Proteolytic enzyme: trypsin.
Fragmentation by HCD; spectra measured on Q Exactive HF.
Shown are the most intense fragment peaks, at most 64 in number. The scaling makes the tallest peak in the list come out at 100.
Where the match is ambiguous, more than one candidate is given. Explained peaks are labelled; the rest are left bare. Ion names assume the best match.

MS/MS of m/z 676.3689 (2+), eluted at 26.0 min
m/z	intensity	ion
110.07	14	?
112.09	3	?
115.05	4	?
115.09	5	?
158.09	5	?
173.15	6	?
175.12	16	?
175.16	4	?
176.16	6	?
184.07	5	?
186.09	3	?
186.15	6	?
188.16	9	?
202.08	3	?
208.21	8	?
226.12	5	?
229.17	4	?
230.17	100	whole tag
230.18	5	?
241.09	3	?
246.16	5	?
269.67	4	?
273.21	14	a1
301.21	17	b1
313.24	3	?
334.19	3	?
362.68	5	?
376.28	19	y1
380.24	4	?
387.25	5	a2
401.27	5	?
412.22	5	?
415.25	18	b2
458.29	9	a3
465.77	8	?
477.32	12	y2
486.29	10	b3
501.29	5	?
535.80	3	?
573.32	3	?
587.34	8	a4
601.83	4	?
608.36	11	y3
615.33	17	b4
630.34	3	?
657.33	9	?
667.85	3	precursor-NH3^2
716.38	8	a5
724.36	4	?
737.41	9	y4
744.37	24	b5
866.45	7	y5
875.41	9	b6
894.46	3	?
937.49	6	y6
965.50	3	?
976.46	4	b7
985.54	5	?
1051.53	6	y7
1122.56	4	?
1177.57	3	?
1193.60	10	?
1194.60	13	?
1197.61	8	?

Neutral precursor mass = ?
Multiplying (m/z − 1.00728) by 2 gives a neutral mass of 1350.723 Da.

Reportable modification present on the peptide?
Yes. Reportable: a TMT 6/10/11-plex tag on the N-terminus and a TMT 6/10/11-plex tag on K8.

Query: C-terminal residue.
Residue: lysine (K).

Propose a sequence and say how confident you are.
#1 [+229.1629]-ANAEEMTK[+229.1629]	confident
Further peaks fit a co-eluting peptide: [+229.1629]-HGGENVAAVLR, 2+, precursor 676.39. Ions: y1 175.12, b5 724.36, b7 894.46, b8 965.50, y10 985.54